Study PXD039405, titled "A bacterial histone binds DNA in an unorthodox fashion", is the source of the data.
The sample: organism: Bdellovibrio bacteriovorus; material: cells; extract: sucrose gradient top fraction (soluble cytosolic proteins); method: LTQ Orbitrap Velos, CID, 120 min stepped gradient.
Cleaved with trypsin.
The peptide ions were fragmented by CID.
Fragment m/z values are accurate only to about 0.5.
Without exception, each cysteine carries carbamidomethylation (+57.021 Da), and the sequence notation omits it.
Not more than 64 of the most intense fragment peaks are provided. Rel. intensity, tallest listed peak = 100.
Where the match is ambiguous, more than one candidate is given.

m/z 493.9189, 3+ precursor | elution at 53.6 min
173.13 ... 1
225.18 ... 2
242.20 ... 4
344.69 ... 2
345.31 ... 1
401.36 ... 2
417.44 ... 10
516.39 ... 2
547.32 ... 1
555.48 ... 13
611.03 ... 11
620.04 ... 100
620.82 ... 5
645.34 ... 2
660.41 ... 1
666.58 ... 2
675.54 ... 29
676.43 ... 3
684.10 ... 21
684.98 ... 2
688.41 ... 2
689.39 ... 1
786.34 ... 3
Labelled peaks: 417.44 is y7(2+), 555.48 is y9(2+) +FE, 620.04 is y10(2+) +E, 684.10 is y11(2+) +Q, 242.20 is b2 +LQ, 611.03 is y10-H2O(2+)
Leading candidate: LQEFESRNELSK [good]
Mods: none | Molecular formula: C63H102N18O23 | Precursor error: -1.1 ppm | Intensity explained: 72% | Bonds covered: 4 of 11 | Protein: Uncharacterized protein (B9G79_04000, A0A1Z3N5P7) | Species: Bdellovibrio bacteriovorus